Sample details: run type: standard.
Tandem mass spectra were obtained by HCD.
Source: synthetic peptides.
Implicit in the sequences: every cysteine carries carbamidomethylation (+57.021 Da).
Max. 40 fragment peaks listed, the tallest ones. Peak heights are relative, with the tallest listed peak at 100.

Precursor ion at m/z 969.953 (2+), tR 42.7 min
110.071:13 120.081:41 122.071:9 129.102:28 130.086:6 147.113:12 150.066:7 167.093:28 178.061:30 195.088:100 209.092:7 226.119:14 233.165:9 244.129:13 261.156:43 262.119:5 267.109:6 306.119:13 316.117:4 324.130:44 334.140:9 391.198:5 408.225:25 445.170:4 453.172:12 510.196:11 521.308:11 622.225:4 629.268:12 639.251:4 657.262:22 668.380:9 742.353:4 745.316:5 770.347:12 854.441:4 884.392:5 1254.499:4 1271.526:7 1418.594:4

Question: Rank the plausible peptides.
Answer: GHEEGFLNNSGEFLFNK (99%)

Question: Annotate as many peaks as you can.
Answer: imm. H = 110.07; imm. F = 120.08; y1-H2O = 129.10; y1-NH3 = 130.09; y1 = 147.11; a2 = 167.09; b2 = 195.09; y2-NH3 = 244.13; y2 = 261.16; int. FN = 262.12; int. HE = 267.11; b3-H2O = 306.12; b3 = 324.13; int. EGF = 334.14; y3-NH3 = 391.20; y3 = 408.23; b4 = 453.17; b5 = 510.20; y4 = 521.31; a6 = 629.27; b6-H2O = 639.25; b6 = 657.26; y5 = 668.38; a7 = 742.35; b7 = 770.35; y7 = 854.44; b8 = 884.39; b12-NH3 = 1254.50; b12 = 1271.53; b13 = 1418.59

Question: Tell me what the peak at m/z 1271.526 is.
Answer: For m/z 1271.526, the assignment is b12: the first 12 residues (GHEEGFLNNSGE), charge 1+.